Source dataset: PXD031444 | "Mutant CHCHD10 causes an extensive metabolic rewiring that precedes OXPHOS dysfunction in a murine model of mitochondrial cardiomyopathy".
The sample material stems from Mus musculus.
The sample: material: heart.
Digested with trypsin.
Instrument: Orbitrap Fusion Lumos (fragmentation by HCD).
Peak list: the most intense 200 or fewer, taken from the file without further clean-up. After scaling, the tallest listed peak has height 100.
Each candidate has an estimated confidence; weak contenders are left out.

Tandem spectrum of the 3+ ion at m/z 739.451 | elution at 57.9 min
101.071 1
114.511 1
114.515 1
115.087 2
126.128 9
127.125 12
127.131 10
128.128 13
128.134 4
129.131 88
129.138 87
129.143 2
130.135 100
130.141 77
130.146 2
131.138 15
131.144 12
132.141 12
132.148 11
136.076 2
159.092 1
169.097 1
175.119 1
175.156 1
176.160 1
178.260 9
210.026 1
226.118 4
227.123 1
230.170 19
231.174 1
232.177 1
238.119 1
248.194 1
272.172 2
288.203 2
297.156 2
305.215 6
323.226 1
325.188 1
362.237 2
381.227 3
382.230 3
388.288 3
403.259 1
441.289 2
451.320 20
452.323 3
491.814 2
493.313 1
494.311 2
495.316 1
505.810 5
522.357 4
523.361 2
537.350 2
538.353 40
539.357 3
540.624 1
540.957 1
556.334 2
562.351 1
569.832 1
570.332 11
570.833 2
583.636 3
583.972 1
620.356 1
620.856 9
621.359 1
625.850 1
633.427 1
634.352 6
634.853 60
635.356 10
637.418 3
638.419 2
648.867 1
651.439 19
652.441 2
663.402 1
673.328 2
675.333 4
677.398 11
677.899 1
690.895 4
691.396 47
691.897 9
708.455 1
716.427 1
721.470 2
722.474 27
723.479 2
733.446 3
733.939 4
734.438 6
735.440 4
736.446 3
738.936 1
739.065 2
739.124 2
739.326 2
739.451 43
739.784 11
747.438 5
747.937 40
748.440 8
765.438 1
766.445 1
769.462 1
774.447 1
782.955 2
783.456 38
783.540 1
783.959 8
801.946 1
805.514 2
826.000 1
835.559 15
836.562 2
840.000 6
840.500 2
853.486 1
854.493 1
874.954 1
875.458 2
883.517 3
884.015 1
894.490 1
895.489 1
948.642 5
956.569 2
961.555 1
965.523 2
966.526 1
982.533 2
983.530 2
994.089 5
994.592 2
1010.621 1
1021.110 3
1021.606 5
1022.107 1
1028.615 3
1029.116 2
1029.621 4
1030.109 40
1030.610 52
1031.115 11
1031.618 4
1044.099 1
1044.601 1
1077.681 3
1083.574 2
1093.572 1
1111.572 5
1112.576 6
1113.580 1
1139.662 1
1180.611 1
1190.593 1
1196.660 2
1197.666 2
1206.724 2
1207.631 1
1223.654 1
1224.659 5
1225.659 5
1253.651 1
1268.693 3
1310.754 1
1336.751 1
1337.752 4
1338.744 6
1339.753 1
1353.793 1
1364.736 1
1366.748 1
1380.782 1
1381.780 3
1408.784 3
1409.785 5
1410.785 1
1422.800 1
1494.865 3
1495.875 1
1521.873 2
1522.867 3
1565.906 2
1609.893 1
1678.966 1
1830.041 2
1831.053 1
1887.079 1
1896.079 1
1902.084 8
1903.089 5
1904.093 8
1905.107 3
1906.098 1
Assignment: (tmtpro)-GK(tmtpro)SEEEILAISK(tmtpro), probability 0.99
Modifications: a TMTpro tag on the N-terminus, a TMTpro tag on K2 and a TMTpro tag on K12 | Elemental formula: C80[13C]21H173N17[15N]6O30 | Residues the ladder does not order: none
Ions assigned: reporter = 126.128; reporter = 127.125; reporter = 127.131; reporter = 128.128; reporter = 128.134; reporter = 129.131; reporter = 129.138; reporter = 129.143; reporter = 130.135; reporter = 130.141; reporter = 130.146; reporter = 131.138; reporter = 131.144; reporter = 132.141; reporter = 132.148; intact tag = 305.215; b1 = 362.237; b3++ = 441.289; y1 = 451.320; y1 iso1 = 452.323; b4++ = 505.810; y2 = 538.353; y2 iso1 = 539.357; b5++ = 570.332; b5++ iso1 = 570.833; b6-H2O++ = 625.850; y3-H2O = 633.427; b6++ = 634.853; b6++ iso1 = 635.356; y3 = 651.439; y3 iso1 = 652.441; b7++ = 691.396; b7++ iso1 = 691.897; y4 = 722.474; y4 iso1 = 723.479; precursor-H2O+++ = 733.446; precursor+++ = 739.451; precursor+++ iso1 = 739.784; b8++ = 747.937; b8++ iso1 = 748.440; b9-H2O++ = 774.447; b9++ = 783.456; b9++ iso1 = 783.959; y5 = 835.559; y5 iso1 = 836.562; b10++ = 840.000; b10++ iso1 = 840.500; b11++ = 883.517; b11++ iso1 = 884.015; y6 = 948.642; b4 = 1010.621; y7 = 1077.681; b5 = 1139.662; y8 = 1206.724; b6 = 1268.693; a7 = 1353.793; b7 = 1381.780; y10 = 1422.800; b8 = 1494.865; b8 iso1 = 1495.875; b9 = 1565.906